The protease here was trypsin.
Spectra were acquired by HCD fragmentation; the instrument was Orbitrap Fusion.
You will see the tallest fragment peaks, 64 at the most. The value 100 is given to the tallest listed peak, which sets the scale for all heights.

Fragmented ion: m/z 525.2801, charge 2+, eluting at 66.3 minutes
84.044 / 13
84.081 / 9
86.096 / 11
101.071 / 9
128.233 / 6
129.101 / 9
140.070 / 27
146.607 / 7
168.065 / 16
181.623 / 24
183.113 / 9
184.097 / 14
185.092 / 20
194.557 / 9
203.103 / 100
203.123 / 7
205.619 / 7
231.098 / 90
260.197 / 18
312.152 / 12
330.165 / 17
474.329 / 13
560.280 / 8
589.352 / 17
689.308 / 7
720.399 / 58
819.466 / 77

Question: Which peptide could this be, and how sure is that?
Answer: TEVMDTLLK (0.99)

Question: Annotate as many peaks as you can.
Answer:
ion	m/z
a2	203.10
b2	231.10
y7	819.47
y6	720.40
y2	260.20
b3	330.17
y5	589.35
Imm-E-H2O	84.04
y4	474.33
b3-H2O	312.15
Imm-L/I	86.10
y1-H2O	129.10
Imm-K-NH3	84.08

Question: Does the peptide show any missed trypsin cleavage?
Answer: Count: 0.